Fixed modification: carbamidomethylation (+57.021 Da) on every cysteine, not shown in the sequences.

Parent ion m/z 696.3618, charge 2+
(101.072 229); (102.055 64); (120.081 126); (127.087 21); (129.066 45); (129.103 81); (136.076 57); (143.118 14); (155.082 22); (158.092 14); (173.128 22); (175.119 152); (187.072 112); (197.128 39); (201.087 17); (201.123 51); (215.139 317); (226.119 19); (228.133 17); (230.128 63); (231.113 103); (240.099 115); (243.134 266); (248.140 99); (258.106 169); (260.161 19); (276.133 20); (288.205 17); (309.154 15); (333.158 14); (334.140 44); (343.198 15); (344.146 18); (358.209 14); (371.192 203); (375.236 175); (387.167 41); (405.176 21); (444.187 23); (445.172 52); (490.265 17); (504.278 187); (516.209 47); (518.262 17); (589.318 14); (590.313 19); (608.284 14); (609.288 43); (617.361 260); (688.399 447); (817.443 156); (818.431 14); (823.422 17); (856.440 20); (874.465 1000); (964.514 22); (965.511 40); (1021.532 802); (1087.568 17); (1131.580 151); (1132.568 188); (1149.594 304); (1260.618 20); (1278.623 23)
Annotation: y(8) at 874.465, y(9) at 1021.532, y(6) at 688.399, a(2) at 215.139, y(10) at 1149.594, b(2) at 243.134, y(5) at 617.361, Q immonium at 101.072, b(3) at 371.192, y(10)-NH3 at 1132.568, y(4) at 504.278, y(3) at 375.236, y(7) at 817.443, y(1) at 175.119, y(10)-H2O at 1131.580, F immonium at 120.081, int(GE) at 187.072, int(QF-CO) at 248.140, E immonium at 102.055, int(SI) at 201.123, int(FGE) at 334.140, int(EQF-H2O) at 387.167, y(11) at 1278.623, int(SI-CO) at 173.128, int(EQF) at 405.176, int(QF) at 276.133, y(11)-H2O at 1260.618, int(EA) at 201.087, b(4) at 518.262, a(4) at 490.265, y(2) at 288.205, a(3) at 343.198, y(1)-NH3 at 158.092, y(3)-NH3 at 358.209, int(QFG) at 333.158
Top hit: LEQFGEALESIR (99%)
Formula: C61H98N16O21
Theoretical neutral mass: 1390.7092 Da
Matched intensity: 83%
Backbone bonds with an ion: 11 of 11
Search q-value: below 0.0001
Protein: Enoyl reductase (ER) domain-containing protein (BJF96_g212, A0A2J8F1L9)
Position in protein: 324-335
Protein's organism: Verticillium dahliae
Observed mass: 1390.709 Da

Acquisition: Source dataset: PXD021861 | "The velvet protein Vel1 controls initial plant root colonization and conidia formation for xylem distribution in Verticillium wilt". The biological material was derived from Verticillium dahliae JR2. The sample: strain: JR2; material: mycelium; medium: potato dextrose medium; time: 72 h growth; extract: GFP-Trap affinity pull-down. The peptides result from digestion with trypsin. Acquired on Q Exactive HF. Where isotope peaks gave a fragment's charge, it was converted to its singly charged m/z.